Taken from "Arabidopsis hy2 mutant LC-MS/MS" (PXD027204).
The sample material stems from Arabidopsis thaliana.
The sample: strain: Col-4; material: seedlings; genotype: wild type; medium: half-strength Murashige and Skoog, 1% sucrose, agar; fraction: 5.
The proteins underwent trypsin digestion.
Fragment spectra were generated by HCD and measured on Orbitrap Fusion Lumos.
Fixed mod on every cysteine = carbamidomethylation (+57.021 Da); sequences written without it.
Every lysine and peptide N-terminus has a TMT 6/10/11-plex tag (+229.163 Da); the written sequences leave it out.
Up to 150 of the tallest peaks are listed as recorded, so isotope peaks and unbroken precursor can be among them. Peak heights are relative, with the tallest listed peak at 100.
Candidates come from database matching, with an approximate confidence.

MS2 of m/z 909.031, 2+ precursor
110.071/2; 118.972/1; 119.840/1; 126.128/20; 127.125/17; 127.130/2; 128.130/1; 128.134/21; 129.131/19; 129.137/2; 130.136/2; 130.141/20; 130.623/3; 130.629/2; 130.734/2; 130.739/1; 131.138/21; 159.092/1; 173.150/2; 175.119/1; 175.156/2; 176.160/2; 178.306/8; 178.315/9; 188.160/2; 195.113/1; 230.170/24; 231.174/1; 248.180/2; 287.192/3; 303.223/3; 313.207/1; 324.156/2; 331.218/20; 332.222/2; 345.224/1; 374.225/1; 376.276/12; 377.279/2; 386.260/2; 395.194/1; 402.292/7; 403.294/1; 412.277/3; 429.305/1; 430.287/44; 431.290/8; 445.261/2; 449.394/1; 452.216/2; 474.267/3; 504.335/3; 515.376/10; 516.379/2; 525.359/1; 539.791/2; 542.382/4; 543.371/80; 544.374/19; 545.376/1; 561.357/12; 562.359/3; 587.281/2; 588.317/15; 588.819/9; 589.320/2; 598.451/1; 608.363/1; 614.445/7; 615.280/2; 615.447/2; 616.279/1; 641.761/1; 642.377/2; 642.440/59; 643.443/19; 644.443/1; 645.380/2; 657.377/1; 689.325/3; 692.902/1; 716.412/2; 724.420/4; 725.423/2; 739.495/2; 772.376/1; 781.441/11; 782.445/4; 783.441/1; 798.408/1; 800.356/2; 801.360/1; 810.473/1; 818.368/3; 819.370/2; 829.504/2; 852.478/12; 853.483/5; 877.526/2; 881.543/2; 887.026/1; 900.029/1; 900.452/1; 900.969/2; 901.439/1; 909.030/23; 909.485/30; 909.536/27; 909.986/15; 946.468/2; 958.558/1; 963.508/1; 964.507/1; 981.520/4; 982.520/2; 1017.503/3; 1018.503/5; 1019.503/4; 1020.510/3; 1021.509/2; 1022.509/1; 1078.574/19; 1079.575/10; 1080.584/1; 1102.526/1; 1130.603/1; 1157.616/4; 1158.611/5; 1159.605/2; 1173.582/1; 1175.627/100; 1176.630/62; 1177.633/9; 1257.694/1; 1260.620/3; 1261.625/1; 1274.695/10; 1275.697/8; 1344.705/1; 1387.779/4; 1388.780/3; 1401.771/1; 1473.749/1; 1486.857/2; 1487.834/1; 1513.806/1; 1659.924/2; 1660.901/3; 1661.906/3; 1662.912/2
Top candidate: TVIVPPEAGYGQK (99%)
Theoretical neutral mass: 1816.0500 Da | Matched intensity: 82% | Bonds covered: 12 of 12 | Precursor neutral mass: 1816.047 Da | Order taken from the database: none
Peak annotations: {"126.13": "reporter", "127.13": "reporter", "127.13": "reporter", "128.13": "reporter", "128.13": "reporter", "129.13": "reporter", "129.14": "reporter", "130.14": "reporter", "130.14": "reporter", "131.14": "reporter", "195.11": "int. PP", "230.17": "tag ion", "231.17": "tag ion 13C", "303.22": "a1", "324.16": "int. PPE", "331.22": "b1", "332.22": "b1 13C", "376.28": "y1", "377.28": "y1 13C", "395.19": "int. PPEA", "402.29": "a2", "403.29": "a2 13C", "412.28": "b2-H2O", "430.29": "b2", "431.29": "b2 13C", "452.22": "int. PPEAG", "504.34": "y2", "515.38": "a3", "516.38": "a3 13C", "525.36": "b3-H2O", "539.79": "y8^2", "543.37": "b3", "544.37": "b3 13C", "545.38": "b3 13C2", "561.36": "y3", "562.36": "y3 13C", "588.32": "y9^2", "588.82": "y9^2 13C", "589.32": "y9^2 13C2", "614.45": "a4", "615.28": "int. PPEAGY", "615.45": "a4 13C", "616.28": "int. PPEAGY 13C", "642.44": "b4", "643.44": "b4 13C", "644.44": "b4 13C2", "724.42": "y4", "725.42": "y4 13C", "739.50": "b5", "781.44": "y5", "782.45": "y5 13C", "783.44": "y5 13C2", "852.48": "y6", "853.48": "y6 13C", "900.03": "precursor-H2O^2", "909.03": "precursor^2", "909.54": "precursor^2 13C", "963.51": "y7-H2O", "964.51": "y7-H2O 13C", "981.52": "y7", "982.52": "y7 13C", "1078.57": "y8", "1079.58": "y8 13C", "1080.58": "y8 13C2", "1157.62": "y9-H2O", "1158.61": "y9-NH3", "1159.61": "y9-NH3 13C", "1175.63": "y9", "1176.63": "y9 13C", "1177.63": "y9 13C2", "1274.70": "y10", "1275.70": "y10 13C", "1387.78": "y11", "1388.78": "y11 13C", "1486.86": "y12"}